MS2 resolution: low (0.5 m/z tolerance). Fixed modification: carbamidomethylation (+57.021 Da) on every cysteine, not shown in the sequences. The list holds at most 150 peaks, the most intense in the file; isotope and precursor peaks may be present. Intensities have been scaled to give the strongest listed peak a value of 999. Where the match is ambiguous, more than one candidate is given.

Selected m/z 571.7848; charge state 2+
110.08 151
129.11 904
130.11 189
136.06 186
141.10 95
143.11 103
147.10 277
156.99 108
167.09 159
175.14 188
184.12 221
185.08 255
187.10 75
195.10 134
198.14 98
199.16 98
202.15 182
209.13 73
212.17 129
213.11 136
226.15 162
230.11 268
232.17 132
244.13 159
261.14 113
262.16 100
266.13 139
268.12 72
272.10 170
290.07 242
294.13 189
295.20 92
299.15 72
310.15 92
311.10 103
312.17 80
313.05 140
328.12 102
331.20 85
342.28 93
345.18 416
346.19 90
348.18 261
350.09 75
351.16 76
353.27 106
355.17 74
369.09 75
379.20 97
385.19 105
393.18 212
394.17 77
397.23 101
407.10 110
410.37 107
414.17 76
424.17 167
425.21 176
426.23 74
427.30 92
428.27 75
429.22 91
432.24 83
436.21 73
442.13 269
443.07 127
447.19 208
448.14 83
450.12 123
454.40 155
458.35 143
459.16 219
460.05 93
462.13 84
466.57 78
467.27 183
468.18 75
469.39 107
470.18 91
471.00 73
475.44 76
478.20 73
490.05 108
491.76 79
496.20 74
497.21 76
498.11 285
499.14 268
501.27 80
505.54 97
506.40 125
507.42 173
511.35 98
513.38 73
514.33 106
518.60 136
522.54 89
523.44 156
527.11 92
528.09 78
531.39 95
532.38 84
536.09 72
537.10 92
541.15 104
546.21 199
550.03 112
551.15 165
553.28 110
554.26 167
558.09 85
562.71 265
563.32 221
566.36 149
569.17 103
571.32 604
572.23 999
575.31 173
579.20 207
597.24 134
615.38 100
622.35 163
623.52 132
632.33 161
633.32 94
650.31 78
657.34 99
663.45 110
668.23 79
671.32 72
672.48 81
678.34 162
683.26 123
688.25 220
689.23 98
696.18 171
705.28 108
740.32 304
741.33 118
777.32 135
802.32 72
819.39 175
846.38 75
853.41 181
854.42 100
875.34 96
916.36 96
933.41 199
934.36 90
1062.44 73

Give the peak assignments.
- 110.08: immonium H
- 129.11: y1-H2O
- 147.10: y1
- 244.13: y2-NH3
- 261.14: y2
- 290.07: b2
- 348.18: y3
- 429.22: y4-H2O
- 442.13: b4-H2O
- 447.19: y4
- 448.14: y4 13C
- 546.21: y5
- 562.71: precursor-H2O^2
- 579.20: b5-H2O
- 597.24: b5
- 683.26: y6
- 696.18: b6
- 740.32: y7
- 741.33: y7 13C
- 777.32: b7-H2O
- 853.41: y8
- 854.42: y8 13C

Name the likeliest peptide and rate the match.
ECLGHVVSNK 0.99

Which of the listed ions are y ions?
y1, y2, y3, y4, y5, y6, y7 and y8.

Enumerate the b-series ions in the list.
b2, b5 and b6.

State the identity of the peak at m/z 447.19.
What appears at m/z 447.19 is y4, namely the last 4 residues (VSNK), charge 1+.